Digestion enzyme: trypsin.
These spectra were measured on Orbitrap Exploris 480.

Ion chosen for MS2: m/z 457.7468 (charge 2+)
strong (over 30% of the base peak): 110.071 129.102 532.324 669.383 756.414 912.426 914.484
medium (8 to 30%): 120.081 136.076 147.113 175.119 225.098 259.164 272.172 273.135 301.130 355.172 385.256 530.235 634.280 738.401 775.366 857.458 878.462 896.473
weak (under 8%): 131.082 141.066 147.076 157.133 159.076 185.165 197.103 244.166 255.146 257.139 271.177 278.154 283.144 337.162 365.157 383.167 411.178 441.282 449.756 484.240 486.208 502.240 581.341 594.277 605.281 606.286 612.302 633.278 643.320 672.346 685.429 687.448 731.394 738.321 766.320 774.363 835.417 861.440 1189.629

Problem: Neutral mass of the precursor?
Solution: A neutral mass of 913.479 Da follows from (m/z − 1.00728) × 2.

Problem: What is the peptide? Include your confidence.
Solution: GTSHFIPR, probability 99%

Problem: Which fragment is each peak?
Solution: 110.07 -> Imm-H; 120.08 -> Imm-F; 131.08 -> a2; 141.07 -> b2-H2O; 159.08 -> b2; 175.12 -> y1; 197.10 -> int(SH-CO); 225.10 -> int(SH); 255.15 -> y2-NH3; 272.17 -> y2; 355.17 -> a4; 365.16 -> b4-H2O; 383.17 -> b4; 385.26 -> y3; 502.24 -> a5; 530.24 -> b5; 532.32 -> y4; 643.32 -> b6; 669.38 -> y5; 738.40 -> y6-H2O; 756.41 -> y6; 857.46 -> y7; 914.48 -> prec

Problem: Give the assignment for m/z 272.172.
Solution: The signal at m/z 272.172 corresponds to y2, namely the last 2 residues (PR), charge 1+.

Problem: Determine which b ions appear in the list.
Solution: b2, b4, b5 and b6.